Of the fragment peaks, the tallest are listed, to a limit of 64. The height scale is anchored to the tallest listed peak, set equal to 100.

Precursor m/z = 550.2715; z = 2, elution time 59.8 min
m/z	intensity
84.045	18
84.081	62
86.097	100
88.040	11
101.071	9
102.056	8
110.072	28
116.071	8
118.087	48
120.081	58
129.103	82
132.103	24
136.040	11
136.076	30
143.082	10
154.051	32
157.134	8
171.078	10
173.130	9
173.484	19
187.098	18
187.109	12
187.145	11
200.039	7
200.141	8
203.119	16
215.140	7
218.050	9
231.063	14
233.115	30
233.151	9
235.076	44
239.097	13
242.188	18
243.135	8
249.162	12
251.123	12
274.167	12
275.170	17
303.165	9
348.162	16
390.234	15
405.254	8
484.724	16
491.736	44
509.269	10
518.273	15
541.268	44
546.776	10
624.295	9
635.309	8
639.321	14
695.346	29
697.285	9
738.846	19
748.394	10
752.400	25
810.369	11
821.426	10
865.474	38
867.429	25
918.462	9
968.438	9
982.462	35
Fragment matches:
- 118.087: y1
- 233.115: y2
- 624.295: y5
- 865.474: y7
- 235.076: b2
- 348.162: b3
- 639.321: b5
- 752.400: b6
- 867.429: b7
- 982.462: b8
- 491.736: b8++
- 171.078: b2-CH4SO
- 918.462: b8-CH4SO
- 518.273: precursor-CH4SO++
- 541.268: precursor-H2O++
- 405.254: LKY internal
- 84.081: immonium K-NH3
- 86.097: immonium L/I
- 88.040: immonium D
- 136.076: immonium Y
Candidate peptides:
- SM(+15.99)LKYLDDV (prob. 0.99)
PTMs: oxidation on M2 | Precursor error: +1.6 ppm | Intensity explained: 47% | Precursor neutral mass: 1098.528 Da | Stretches of unproven order: S1-M2

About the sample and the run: Biological source: Homo sapiens. The sample: run type: fraction series; strain: SK-N-MC expressing HLA-A*02:01; material: cells; health: Ewing sarcoma; treatment: interferon gamma; dose: 100 IU/mL; time: 24 h; extract: HLA class I peptides (bb7.2 immunoprecipitation); fraction: 7. No enzymatic digestion preceded the measurement of these peptides. Tandem mass spectra were obtained on Orbitrap Fusion by means of HCD fragmentation.